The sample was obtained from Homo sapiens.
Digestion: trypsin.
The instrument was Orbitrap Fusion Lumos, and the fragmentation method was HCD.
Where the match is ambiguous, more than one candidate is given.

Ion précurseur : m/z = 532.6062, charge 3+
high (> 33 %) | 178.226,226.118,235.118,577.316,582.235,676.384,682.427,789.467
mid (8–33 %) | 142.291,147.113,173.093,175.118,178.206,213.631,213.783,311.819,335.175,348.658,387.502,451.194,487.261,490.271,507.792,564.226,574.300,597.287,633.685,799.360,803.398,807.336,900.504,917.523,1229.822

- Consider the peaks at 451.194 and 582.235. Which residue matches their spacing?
  Observed difference: 131.041. Matching residue: methionine (M). Residue mass: 131.040.

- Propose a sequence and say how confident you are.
  HPSEMPQLVK[GG]GMK - confident

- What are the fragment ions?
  [(147.113, "y1"), (335.175, "y3"), (577.316, "y4"), (676.384, "y5"), (789.467, "y6"), (917.523, "y7"), (507.792, "y8++"), (235.118, "b2"), (451.194, "b4"), (582.235, "b5"), (900.504, "y7-NH3"), (564.226, "b5-H2O"), (226.118, "internal-PQ")]